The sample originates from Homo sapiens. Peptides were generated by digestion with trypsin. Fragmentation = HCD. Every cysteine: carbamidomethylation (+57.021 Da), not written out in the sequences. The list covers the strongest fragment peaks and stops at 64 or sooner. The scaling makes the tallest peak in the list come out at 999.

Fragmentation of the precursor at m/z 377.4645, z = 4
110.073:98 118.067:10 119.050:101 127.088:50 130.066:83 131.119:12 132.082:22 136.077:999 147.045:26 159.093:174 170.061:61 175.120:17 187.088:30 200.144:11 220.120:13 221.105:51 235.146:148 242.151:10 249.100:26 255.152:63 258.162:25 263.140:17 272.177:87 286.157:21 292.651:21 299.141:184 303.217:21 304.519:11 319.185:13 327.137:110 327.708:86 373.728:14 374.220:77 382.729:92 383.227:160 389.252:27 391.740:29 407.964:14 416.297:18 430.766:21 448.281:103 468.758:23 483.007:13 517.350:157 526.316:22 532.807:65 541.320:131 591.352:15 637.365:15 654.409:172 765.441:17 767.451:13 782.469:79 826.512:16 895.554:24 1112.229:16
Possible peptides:
1) YYVWLQHTLRK | 99%
Formula: C73H107N19O16
Monoisotopic mass: 1505.8143 Da
Protein: CASP8 and FADD-like apoptosis regulator (CFLAR, O15519)
Position in protein: 463-473
Observed mass: 1505.829 Da
Stretches of unproven order: R10-K11
Assignments: 110.073 [immonium H], 136.077 [immonium Y], 159.093 [immonium W], 235.146 [int. YV-28], 242.151 [int. LQ], 258.162 [int. VW-28], 263.140 [int. YV], 286.157 [int. VW], 299.141 [a2], 303.217 [y2], 327.137 [b2], 327.708 [y5(2+)], 382.729 [y6-18(2+)], 383.227 [y6-17(2+)], 391.740 [y6(2+)], 416.297 [y3], 448.281 [y7(2+)], 517.350 [y4], 532.807 [y8-17(2+)], 541.320 [y8(2+)], 654.409 [y5], 765.441 [y6-17], 782.469 [y6], 895.554 [y7]